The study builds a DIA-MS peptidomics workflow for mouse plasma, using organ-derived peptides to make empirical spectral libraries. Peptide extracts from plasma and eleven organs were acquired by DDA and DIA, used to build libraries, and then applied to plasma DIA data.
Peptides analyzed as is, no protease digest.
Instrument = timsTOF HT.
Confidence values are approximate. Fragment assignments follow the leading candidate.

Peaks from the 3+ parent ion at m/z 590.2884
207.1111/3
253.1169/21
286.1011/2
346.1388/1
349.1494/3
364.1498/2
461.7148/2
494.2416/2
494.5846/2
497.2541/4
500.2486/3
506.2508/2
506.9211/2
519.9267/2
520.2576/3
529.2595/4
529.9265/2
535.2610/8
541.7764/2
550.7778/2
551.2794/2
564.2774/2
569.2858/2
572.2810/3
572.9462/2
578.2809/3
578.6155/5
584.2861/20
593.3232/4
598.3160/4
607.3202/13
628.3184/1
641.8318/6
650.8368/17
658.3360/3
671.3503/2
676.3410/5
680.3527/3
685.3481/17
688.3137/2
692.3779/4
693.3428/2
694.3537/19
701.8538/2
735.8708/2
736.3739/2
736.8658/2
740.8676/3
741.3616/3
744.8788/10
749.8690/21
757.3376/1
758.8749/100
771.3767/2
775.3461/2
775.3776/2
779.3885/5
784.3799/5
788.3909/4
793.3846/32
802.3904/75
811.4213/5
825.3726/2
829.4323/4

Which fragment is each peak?
* 758.8749 = b14^2
* 802.3904 = b15^2
* 793.3846 = b15-H2O^2
* 749.8690 = b14-H2O^2
* 253.1169 = y2
* 584.2861 = precursor-H2O^3
* 694.3537 = b13^2
* 685.3481 = b13-H2O^2
* 650.8368 = b12^2
* 607.3202 = b11^2
* 641.8318 = b12-H2O^2
* 811.4213 = b7-H2O
* 692.3779 = b6
* 598.3160 = b11-H2O^2
* 829.4323 = b7
* 349.1494 = b3
* 541.7764 = b10-H2O^2
* 701.8538 = y13-H2O^2
* 551.2794 = b10^2 isotope
* 564.2774 = b5
* 364.1498 = y3-H2O
* 550.7778 = b10^2

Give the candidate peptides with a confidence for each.
SNFKSKHPSSISSESF [high]

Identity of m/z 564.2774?
The ion at m/z 564.2774 is b5, corresponding to the first 5 residues (SNFKS), charge 1+.